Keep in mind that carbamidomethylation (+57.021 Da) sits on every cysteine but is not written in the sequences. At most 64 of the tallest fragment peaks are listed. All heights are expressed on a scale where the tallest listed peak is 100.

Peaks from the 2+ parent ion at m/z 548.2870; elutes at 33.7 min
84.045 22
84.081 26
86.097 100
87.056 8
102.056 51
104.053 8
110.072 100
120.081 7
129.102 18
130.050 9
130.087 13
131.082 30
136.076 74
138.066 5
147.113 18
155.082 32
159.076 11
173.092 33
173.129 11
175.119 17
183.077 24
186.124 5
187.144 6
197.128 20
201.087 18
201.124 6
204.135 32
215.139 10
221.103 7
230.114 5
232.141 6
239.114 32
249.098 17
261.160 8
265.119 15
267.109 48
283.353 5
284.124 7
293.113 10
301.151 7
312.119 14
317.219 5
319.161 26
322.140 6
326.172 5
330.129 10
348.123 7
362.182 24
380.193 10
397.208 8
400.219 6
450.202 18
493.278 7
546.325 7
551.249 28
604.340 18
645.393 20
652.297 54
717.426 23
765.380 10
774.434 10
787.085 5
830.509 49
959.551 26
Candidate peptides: {"SAYEVTQAVK": "99%"}
Mods: none
Elemental formula: C48H78N12O17
Calculated mass: 1094.5608 Da
Bonds covered: 6 of 9
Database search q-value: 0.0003
Protein match: Syntaxin binding protein 3 (stxbp3, A0A8C4GL94)
Taxon: Dicentrarchus labrax
Precursor neutral mass: 1094.559 Da
Residues the ladder does not order: S1-A2, T6-Q7, A8-V9
Interpreted peaks:
| m/z | ion |
|---|---|
| 136.076 | imm. Y |
| 102.056 | imm. E |
| 131.082 | a2+ |
| 84.081 | imm. K-NH3 |
| 84.045 | imm. E-H2O |
| 645.393 | y6+ |
| 129.102 | y1-H2O+ |
| 147.113 | y1+ |
| 130.087 | y1-NH3+ |
| 159.076 | b2+ |
| 774.434 | y7+ |
| 546.325 | y5+ |
| 322.140 | b3+ |
| 317.219 | y3+ |
Probably co-isolated: EAEITTMDGK (2+, m/z 547.76): b2+ 201.087, y2+ 204.135, y3+ 319.161, b3+ 330.129, y4+ 450.202, y5+ 551.249, y6+ 652.297, y7+ 765.380

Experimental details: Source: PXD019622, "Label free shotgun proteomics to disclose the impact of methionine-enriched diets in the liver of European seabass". The material is from Dicentrarchus labrax. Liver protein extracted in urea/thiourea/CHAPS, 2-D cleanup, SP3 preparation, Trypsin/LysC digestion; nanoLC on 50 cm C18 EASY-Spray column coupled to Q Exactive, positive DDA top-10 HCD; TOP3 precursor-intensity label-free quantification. Recorded for this sample: material: liver; time: 85 days of feeding. The protein sample was treated with trypsin for digestion. Instrument: Q Exactive.